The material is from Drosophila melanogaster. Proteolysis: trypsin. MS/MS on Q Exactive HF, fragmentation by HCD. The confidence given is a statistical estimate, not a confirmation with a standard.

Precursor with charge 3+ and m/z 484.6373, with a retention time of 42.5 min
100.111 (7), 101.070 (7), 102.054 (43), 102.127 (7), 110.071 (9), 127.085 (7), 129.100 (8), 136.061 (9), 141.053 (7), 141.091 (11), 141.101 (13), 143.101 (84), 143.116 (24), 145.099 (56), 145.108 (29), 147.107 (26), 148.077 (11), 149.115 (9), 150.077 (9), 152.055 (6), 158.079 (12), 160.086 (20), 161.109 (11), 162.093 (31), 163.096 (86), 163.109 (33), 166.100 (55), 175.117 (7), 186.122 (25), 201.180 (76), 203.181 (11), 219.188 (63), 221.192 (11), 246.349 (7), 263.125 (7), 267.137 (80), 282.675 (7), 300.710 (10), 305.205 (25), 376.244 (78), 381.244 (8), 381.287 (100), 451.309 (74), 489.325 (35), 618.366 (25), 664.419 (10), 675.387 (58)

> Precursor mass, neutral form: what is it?
The calculation (m/z − 1.00728) × 3 returns 1450.890 Da.

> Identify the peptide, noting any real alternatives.
(itraq8)-ALEGINVK(itraq8)
How sure: 0.98
Lower-ranked matches: none found

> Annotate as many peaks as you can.
102.054 -> imm E; 305.205 -> whole tag; 376.244 -> b1; 451.309 -> y1; 489.325 -> b2; 618.366 -> b3; 664.419 -> y3; 675.387 -> b4

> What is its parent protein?
Large ribosomal subunit protein P1 (RpLP1, P08570), residues 50 to 57.